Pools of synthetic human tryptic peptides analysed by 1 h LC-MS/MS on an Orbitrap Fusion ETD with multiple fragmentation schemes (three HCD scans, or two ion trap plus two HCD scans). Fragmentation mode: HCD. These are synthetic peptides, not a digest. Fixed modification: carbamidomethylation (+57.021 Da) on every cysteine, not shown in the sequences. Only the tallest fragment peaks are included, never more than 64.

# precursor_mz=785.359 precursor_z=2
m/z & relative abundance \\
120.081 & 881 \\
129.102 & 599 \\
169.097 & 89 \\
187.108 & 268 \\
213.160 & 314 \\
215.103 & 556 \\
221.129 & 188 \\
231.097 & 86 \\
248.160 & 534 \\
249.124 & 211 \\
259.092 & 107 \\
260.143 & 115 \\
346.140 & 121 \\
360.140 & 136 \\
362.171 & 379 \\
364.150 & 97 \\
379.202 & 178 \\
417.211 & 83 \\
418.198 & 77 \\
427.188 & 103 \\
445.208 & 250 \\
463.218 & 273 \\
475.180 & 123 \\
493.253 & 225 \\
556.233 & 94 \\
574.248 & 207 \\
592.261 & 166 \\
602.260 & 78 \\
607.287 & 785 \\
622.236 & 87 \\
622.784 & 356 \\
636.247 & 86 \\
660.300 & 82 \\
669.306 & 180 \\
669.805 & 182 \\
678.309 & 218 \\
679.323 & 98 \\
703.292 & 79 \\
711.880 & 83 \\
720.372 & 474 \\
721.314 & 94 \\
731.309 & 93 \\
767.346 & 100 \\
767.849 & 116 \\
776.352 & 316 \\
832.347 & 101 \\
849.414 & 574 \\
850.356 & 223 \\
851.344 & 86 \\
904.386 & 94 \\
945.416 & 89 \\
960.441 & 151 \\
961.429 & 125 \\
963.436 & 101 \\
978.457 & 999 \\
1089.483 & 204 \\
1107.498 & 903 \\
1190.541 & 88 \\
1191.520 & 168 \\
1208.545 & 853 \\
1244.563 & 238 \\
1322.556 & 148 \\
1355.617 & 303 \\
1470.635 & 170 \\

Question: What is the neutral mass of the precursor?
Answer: 1568.703 Da, calculated as (m/z − 1.00728) × 2.

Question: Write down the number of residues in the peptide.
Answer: Residue count: 13.

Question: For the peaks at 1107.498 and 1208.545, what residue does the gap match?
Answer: Taking the difference yields 101.047, in agreement with threonine (T), residue mass 101.048.

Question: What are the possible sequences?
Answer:
- VDFTEEEINNMKT (prob. 99%)

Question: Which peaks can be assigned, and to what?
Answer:
120.081,imm. F
187.108,a2+
215.103,b2+
221.129,internal FT-CO
231.097,internal TE
248.160,y2+
249.124,internal FT
259.092,internal EE
260.143,internal MK
346.140,internal DFT-H2O
360.140,internal TEE
362.171,b3+
364.150,internal DFT
379.202,y3+
445.208,b4-H2O+
463.218,b4+
574.248,b5-H2O+
592.261,b5+
607.287,y5+
669.306,y11-H2O++
669.805,y11-NH3++
678.309,y11++
703.292,b6-H2O+
720.372,y6+
776.352,precursor-H2O++
849.414,y7+
945.416,b8-H2O+
960.441,y8-H2O+
961.429,y8-NH3+
963.436,b8+
978.457,y8+
1089.483,y9-H2O+
1107.498,y9+
1190.541,y10-H2O+
1191.520,b10+
1208.545,y10+
1322.556,b11+
1355.617,y11+
1470.635,y12+

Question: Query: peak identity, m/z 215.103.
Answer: Ion: b2+. m/z: 215.103. Corresponds to the first 2 residues (VD), charge 1+.

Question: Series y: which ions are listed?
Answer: y2, y3, y5, y6, y7, y8, y9, y10, y11 and y12.

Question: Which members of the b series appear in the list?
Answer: b2, b3, b4, b5, b8, b10 and b11.